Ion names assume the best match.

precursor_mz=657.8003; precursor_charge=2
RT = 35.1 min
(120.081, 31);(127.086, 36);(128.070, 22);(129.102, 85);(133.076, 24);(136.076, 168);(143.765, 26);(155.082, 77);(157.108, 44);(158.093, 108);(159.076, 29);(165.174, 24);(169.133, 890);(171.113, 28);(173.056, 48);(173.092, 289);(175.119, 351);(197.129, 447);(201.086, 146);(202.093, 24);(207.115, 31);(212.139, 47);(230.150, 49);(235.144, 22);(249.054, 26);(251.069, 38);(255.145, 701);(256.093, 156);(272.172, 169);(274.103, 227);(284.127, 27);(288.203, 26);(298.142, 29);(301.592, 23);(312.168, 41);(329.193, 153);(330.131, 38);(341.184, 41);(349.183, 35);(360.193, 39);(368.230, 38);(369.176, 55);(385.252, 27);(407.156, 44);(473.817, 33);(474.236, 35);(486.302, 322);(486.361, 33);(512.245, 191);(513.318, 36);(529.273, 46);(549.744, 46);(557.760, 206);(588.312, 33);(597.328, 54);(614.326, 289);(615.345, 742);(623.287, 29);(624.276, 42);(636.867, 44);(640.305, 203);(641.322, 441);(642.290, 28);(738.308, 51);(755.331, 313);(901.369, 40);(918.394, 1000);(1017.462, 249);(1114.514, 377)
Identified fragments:
y7+: 918.394
y9+: 1114.514
y1+: 175.119
y6+: 755.331
a2+: 173.092
y8+: 1017.462
y9++: 557.760
y4+: 512.245
immonium Y: 136.076
b2+: 201.086
y1-NH3+: 158.093
y6-NH3+: 738.308
y1-H2O+: 157.108
int(YNE): 407.156
y7-NH3+: 901.369
int(PVY): 360.193
y3+: 349.183
int(PVYN): 474.236
b3+: 298.142
Putative peptide: AEPVYNEYSSR
Posterior probability: 99%
Mods: none | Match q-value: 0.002 | Source protein: Tetracyclin repressor-like C-terminal domain-containing protein (GCM10007049_18170, A0A918PZN6) | Taxon: Echinicola pacifica | Order not fixed by the main ion series: A1-E2, N6-E7

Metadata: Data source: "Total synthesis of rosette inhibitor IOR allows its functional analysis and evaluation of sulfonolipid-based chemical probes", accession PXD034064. Digestion: trypsin.